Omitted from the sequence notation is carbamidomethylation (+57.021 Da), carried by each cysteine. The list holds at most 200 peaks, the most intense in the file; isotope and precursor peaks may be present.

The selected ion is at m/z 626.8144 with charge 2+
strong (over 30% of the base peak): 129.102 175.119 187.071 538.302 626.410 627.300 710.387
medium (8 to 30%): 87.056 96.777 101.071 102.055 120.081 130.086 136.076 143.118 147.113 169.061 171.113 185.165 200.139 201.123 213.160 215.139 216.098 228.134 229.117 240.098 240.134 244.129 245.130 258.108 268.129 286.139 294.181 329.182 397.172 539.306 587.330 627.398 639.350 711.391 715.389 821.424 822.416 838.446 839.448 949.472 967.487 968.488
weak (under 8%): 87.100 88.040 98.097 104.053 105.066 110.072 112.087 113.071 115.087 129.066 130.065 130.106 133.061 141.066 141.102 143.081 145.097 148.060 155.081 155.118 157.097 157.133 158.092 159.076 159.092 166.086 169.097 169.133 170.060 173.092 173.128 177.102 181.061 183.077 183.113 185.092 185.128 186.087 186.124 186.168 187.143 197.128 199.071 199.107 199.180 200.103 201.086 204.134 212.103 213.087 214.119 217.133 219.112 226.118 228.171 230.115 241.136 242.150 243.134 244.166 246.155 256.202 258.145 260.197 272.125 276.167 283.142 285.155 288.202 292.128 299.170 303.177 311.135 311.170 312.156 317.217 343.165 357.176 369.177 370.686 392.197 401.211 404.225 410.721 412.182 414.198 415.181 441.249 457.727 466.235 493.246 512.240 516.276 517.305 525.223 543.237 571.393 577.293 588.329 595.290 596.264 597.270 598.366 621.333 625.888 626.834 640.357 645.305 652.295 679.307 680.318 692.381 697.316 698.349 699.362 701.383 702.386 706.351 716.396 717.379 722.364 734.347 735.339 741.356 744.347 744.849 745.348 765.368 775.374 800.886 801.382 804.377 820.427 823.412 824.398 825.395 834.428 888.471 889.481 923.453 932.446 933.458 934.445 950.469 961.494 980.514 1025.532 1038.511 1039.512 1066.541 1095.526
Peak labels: 147.113: y1; 294.181: y2; 441.249: y3; 538.302: y4; 639.350: y5; 710.387: y6; 838.446: y7; 967.487: y8; 187.071: b2; 286.139: b3; 415.181: b4; 543.237: b5; 129.102: y1-H2O; 130.086: y1-NH3; 621.333: y5-H2O; 311.170: y5-H2O^2+; 692.381: y6-H2O; 820.427: y7-H2O; 821.424: y7-NH3; 410.721: y7-H2O^2+; 949.472: y8-H2O; 169.061: b2-H2O; 268.129: b3-H2O; 397.172: b4-H2O; 596.264: b6-H2O; 697.316: b7-H2O; 102.055: a1; 159.076: a2; 258.145: a3; 357.176: internal VEQ; 392.197: internal PFF; 414.198: internal GVEQ; 493.246: internal TPFF; 101.071: Imm-Q; 120.081: Imm-F; 130.106: y1-H2O iso1; 539.306: y4 iso1; 597.270: b6-H2O iso1; 640.357: y5 iso1; 711.391: y6 iso1; 839.448: y7 iso1; 950.469: y8-H2O iso1; 968.488: y8 iso1
Proposed peptides:
1) EGVEQATPFFK, 99%
Mass error: +0.6 ppm
Share of listed intensity explained: 36%
Residues whose order the peaks leave open: E1-G2

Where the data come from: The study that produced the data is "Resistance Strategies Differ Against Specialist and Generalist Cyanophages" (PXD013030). Experimental condition: organism: Synechococcus; treatment: cyanophage infection. The peptides result from digestion with trypsin. MS2 spectra: HCD, acquired on Q Exactive.